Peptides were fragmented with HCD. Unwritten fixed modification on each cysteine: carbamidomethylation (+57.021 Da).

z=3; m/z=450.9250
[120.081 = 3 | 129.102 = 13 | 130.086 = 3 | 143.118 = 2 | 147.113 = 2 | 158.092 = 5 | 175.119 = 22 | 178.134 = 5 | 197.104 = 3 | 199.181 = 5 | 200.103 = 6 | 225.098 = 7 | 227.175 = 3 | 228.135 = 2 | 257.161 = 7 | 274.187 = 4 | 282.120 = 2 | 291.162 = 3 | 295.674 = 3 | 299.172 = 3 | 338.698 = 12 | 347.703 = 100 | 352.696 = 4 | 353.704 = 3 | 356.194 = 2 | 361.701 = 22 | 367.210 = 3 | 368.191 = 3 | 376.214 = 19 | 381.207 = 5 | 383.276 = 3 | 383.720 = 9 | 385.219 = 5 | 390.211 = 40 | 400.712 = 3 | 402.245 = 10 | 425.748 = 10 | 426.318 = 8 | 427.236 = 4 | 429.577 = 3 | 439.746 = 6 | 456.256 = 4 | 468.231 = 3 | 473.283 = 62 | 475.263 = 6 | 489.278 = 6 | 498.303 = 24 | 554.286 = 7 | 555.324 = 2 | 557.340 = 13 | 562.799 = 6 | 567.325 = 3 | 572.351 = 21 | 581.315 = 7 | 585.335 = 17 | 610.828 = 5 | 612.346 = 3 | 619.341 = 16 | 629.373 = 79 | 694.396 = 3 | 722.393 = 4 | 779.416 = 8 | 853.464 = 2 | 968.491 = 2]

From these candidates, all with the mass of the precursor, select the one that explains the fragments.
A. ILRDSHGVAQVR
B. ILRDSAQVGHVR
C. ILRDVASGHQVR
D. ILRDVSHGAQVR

Result: A, ILRDSHGVAQVR.

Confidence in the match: 99%
Annotation: y(1)-NH3 158.092, y(1) 175.119, internal SH-CO 197.104, a(2) 199.181, internal AQ 200.103, internal SH 225.098, b(2) 227.175, internal QV 228.135, y(2)-NH3 257.161, y(2) 274.187, internal SHG 282.120, internal VAQ 299.172, b(6)-H2O^2 352.696, internal GVAQ 356.194, b(6)^2 361.701, b(7)-H2O^2 381.207, b(3) 383.276, y(7)^2 383.720, y(3)-NH3 385.219, b(7)^2 390.211, y(3) 402.245, y(8)^2 427.236, b(8)^2 439.746, y(4)-NH3 456.256, y(4) 473.283, b(9)^2 475.263, b(4) 498.303, y(10)-NH3^2 554.286, y(5)-NH3 555.324, a(5) 557.340, y(10)^2 562.799, b(5)-H2O 567.325, y(5) 572.351, b(5) 585.335, y(11)-NH3^2 610.828, y(6)-NH3 612.346, y(11)^2 619.341, y(6) 629.373, a(6) 694.396, b(6) 722.393, b(7) 779.416, y(8) 853.464, y(9) 968.491